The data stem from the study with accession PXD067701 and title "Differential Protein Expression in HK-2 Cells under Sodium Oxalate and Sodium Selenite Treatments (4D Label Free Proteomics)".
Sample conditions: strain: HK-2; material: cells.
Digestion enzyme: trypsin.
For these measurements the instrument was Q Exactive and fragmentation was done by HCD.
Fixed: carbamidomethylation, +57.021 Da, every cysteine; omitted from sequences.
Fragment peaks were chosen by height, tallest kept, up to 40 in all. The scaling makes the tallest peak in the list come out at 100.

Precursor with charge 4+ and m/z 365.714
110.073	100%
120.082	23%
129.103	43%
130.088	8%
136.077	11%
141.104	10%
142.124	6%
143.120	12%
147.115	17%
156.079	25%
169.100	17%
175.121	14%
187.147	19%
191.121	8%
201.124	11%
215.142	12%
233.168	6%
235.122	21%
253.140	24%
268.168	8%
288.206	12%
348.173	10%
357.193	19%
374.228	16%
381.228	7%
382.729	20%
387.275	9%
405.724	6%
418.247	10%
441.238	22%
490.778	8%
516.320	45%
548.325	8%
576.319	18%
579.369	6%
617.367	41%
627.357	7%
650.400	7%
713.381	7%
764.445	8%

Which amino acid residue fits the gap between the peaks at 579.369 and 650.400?
The residue matching the gap of 71.031 is alanine (A), residue mass 71.037.

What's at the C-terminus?
Histidine (H)

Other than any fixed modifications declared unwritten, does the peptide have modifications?
Modifications to report: none.

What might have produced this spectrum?
* HDLPLHPAVVKPH (99%)

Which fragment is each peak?
110.07 is imm H; 156.08 is y1; 191.12 is y3^2+; 235.12 is y2-H2O; 268.17 is internal-PAV; 348.17 is b3-H2O; 357.19 is b6^2+; 374.23 is y7^2+; 381.23 is y3; 405.72 is b7^2+; 441.24 is b8^2+; 490.78 is b9^2+; 548.33 is a5; 576.32 is b5; 579.37 is y5; 650.40 is y6; 713.38 is b6

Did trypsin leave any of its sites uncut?
Missed sites: 0.

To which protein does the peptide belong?
Probable ATP-dependent RNA helicase DDX56 (DDX56, Q9NY93), residues 476 to 488.

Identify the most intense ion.
At m/z 110.073 the ion is imm H, which denotes the immonium ion of histidine.

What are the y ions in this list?
y1, y3, y5, y6 and y7.